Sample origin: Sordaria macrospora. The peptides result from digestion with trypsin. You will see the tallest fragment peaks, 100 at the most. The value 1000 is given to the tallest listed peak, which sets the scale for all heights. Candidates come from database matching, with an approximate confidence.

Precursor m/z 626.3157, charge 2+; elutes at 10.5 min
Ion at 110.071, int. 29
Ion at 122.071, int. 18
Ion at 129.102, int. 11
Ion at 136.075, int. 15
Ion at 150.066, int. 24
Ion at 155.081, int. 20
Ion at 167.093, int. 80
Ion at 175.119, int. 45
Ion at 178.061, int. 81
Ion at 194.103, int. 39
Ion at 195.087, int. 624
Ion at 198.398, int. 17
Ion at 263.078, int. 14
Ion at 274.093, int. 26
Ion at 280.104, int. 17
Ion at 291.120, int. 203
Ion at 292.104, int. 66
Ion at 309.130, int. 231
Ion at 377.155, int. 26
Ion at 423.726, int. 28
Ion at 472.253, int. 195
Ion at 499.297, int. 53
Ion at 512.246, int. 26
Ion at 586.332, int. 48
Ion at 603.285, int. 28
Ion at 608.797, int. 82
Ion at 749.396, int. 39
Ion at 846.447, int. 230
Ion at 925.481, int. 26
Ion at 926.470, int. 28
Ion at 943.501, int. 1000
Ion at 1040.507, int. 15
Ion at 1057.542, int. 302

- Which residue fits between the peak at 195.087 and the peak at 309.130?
  With a residue mass of 114.043, asparagine (N) matches the gap of 114.043.

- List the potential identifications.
  GHNPPYSGPAVR
P(correct): 0.99
Other contenders: -

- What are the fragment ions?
  110.07 = Imm-H; 136.08 = Imm-Y; 155.08 = int(GP); 167.09 = a2; 175.12 = y1; 195.09 = b2; 291.12 = b3-H2O; 292.10 = b3-NH3; 309.13 = b3; 423.73 = y8^2; 472.25 = y9^2; 499.30 = y5; 586.33 = y6; 749.40 = y7; 846.45 = y8; 925.48 = y9-H2O; 926.47 = y9-NH3; 943.50 = y9; 1040.51 = y10-NH3; 1057.54 = y10

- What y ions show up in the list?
  y1, y5, y6, y7, y8, y9 and y10.

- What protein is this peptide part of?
  FAD linked oxidase N-terminal domain-containing protein (SMACR_07899, A0A8S8ZK42), residues 208 to 219.

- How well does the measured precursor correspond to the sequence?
  m/z calculated: 626.3151. Resulting error: +1.0 ppm.

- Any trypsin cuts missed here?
  None.